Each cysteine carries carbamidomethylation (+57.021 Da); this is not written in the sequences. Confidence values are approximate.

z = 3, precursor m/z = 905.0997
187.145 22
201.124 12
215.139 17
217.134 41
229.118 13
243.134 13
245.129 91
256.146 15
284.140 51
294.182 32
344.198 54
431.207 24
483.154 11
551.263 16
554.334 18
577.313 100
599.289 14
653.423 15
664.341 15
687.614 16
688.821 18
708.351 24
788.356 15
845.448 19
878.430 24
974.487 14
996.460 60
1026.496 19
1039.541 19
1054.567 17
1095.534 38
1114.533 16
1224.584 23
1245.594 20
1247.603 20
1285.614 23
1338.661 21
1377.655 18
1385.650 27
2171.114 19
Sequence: PFVPISGFNGDNMLEVSSNMPWFK (90%)
Mass error: +2.1 ppm
Matched intensity: 65%
Precursor neutral mass: 2712.277 Da
Cleavage: one end was not made by the enzyme
Order not shown by the fragments: P1-F2, P4-I5, S6-F8, N9-N12, M13-L14, S17-N19, P21-W22, F23-K24
Annotation: 294.182 = y2; 577.313 = y4; 708.351 = y5; 996.460 = y8; 1095.534 = y9; 1224.584 = y10; 245.129 = b2; 344.198 = b3; 554.334 = b5; 845.448 = b8; 1245.594 = b12; 1114.533 = b11-NH3; 217.134 = a2; 201.124 = internal IS; 215.139 = internal LE-CO; 229.118 = internal EV; 243.134 = internal LE; 256.146 = internal PW-CO; 284.140 = internal PW; 431.207 = internal PWF

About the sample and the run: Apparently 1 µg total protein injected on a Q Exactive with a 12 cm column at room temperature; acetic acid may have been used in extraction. Proteins were subjected to digestion with trypsin. These are HCD spectra.